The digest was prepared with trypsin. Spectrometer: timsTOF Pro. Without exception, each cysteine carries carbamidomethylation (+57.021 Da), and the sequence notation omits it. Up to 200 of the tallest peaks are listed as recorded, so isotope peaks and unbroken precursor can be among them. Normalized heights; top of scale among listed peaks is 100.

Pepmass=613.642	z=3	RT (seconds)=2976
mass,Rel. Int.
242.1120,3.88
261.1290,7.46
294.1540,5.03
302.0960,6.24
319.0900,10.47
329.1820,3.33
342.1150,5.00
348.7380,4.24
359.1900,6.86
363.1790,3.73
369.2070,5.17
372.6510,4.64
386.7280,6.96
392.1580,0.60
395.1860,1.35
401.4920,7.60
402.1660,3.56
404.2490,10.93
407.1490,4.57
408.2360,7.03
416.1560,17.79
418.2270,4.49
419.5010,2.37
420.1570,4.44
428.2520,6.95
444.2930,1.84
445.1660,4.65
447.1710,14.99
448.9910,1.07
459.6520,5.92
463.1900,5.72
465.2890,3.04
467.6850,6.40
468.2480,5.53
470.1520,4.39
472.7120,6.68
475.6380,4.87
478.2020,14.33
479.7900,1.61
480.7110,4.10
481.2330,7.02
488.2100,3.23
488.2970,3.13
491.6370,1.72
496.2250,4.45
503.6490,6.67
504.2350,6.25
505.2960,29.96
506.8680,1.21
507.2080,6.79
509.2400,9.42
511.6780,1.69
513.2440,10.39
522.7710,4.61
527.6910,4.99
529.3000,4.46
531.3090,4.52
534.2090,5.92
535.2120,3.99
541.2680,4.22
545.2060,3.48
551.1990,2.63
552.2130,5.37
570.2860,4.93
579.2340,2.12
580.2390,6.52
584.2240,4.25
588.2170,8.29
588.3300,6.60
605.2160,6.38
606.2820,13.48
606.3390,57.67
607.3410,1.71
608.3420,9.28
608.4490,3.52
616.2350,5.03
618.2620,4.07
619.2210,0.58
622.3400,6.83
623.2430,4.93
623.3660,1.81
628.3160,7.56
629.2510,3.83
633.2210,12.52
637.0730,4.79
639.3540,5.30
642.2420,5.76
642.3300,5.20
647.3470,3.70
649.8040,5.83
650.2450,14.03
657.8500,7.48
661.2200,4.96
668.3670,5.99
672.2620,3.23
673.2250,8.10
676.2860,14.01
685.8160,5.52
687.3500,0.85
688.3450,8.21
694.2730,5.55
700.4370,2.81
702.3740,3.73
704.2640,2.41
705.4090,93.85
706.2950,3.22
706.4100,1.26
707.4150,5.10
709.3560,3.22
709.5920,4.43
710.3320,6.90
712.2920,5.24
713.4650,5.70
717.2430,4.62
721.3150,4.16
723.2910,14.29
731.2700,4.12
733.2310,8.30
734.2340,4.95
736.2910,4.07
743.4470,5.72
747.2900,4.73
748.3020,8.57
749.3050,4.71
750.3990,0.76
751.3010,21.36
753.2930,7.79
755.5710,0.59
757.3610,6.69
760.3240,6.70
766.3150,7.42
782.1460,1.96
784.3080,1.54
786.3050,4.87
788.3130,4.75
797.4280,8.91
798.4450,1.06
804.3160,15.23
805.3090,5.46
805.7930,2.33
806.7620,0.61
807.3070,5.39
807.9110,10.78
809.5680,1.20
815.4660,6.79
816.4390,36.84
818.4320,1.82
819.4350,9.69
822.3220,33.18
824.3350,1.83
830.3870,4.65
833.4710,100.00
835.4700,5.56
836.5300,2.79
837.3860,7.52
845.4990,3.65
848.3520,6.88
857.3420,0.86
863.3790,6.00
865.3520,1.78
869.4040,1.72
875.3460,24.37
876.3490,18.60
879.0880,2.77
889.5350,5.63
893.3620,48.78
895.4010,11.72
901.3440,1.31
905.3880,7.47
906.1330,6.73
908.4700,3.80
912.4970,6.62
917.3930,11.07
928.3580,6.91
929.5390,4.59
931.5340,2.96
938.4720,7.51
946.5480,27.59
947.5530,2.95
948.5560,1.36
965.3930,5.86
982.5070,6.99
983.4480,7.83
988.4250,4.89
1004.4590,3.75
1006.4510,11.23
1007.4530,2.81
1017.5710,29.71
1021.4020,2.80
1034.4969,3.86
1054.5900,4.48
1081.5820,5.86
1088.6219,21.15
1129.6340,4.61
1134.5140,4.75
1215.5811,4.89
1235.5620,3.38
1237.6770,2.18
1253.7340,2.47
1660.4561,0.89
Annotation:
m/z 329.1820: QVT internal
m/z 359.1900: VTTG internal
m/z 404.2490: y4
m/z 408.2360: y8-H2O^2
m/z 505.2960: y5
m/z 588.2170: b6
m/z 588.3300: y6-H2O
m/z 606.3390: y6
m/z 607.3410: y6 M+1
m/z 705.4090: y7
m/z 706.4100: y7 M+1
m/z 723.2910: a7
m/z 751.3010: b7
m/z 804.3160: b8-H2O
m/z 805.3090: b8-NH3
m/z 815.4660: y8-H2O
m/z 816.4390: y8-NH3
m/z 822.3220: b8
m/z 833.4710: y8
m/z 875.3460: b9-H2O
m/z 876.3490: b9-H2O M+1
m/z 893.3620: b9
m/z 929.5390: y9-NH3
m/z 946.5480: y9
m/z 947.5530: y9 M+1
m/z 948.5560: y9 M+2
m/z 988.4250: b10-H2O
m/z 1006.4510: b10
m/z 1007.4530: b10 M+1
m/z 1017.5710: y10
m/z 1088.6219: y11
m/z 1134.5140: b11
m/z 1215.5811: b12-H2O
Peptide candidates:
#1 TADQDGYAAIQVTTGTVK (prob. 99%)
Mods: none
Calculated mass: 1837.9058 Da
Bonds covered: 9 of 17
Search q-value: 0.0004
Neutral mass: 1837.904 Da